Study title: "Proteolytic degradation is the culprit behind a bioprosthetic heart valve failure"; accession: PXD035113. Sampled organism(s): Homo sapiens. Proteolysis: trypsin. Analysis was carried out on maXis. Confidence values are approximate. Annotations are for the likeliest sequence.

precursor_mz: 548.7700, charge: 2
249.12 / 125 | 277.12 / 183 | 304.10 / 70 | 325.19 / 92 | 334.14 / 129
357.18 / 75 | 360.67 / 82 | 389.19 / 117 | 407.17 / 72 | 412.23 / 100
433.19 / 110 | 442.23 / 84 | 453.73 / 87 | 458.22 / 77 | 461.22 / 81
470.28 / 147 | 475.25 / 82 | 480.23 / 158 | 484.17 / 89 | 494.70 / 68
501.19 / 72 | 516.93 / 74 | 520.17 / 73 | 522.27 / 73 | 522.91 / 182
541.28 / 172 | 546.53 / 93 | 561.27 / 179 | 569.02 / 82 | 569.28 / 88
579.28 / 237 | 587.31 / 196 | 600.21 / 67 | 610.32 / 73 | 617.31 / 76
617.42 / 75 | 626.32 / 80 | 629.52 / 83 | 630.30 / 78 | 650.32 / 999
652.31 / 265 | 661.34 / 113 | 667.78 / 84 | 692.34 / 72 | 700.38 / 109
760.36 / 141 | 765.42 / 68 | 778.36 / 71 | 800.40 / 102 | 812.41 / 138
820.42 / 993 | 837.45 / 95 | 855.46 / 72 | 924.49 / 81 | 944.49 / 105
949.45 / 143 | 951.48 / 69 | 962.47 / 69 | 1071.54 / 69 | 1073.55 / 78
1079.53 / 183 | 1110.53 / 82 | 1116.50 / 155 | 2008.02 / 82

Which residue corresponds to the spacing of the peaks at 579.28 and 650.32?
Gap: 71.04 | Match: alanine (A) | Residue mass: 71.04

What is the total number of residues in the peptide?
The peptide is 10 residues long.

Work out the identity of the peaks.
249.12 = a2, 277.12 = b2, 334.14 = b3, 561.27 = y5-18, 579.28 = y5, 650.32 = y6, 820.42 = y8

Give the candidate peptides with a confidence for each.
FEGIACEISK
Probability: 0.99
Not ruled out: none found

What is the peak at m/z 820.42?
For m/z 820.42, the assignment is y8: the last 8 residues (GIACEISK), charge 1+.

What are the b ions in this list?
b2 and b3.

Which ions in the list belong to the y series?
y5, y6 and y8.